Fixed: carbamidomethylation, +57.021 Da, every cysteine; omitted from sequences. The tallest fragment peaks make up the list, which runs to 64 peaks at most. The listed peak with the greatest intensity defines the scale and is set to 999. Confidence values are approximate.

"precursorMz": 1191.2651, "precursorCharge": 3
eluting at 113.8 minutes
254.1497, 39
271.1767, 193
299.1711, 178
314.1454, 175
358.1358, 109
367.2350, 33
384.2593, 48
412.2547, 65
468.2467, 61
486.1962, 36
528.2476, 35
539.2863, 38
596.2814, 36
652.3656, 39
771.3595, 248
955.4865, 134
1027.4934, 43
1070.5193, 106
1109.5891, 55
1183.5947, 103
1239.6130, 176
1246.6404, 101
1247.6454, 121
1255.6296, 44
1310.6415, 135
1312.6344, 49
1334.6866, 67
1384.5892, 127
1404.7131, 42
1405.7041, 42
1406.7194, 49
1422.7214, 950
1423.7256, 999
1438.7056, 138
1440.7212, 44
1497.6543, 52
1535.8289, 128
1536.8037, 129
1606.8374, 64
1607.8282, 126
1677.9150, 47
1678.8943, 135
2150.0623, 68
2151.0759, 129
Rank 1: AAGVLGGGGGGRDDVAQGGGADVAALPAALDAISQELHSA (confidence 90%)
Modifications: none
Precursor mass error: +2.0 ppm
Bonds covered: 12 of 39
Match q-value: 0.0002
Neutral mass: 3570.773 Da
Fragment ions: {"y14+ isotope": 1423.7256, "y14+": 1422.7214, "y7+": 771.3595, "a4+": 271.1767, "b4+": 299.1711, "b15+": 1239.6130, "y3+": 314.1454, "b17+": 1438.7056, "b16+": 1310.6415, "y9+": 955.4865, "b26+ isotope": 2151.0759, "y10+": 1070.5193, "y11+": 1183.5947, "b26+": 2150.0623, "b5+": 412.2547, "y16+": 1606.8374, "int(PAALD)": 468.2467, "y14-NH3+ isotope": 1406.7194, "a5+": 384.2593, "y14-NH3+": 1405.7041, "y14-H2O+": 1404.7131}

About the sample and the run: The origin of the sample is Microbacterium sp. Sample conditions: strain: HG3. Proteolytic enzyme: trypsin. Measurements were performed with Q Exactive HF as the instrument.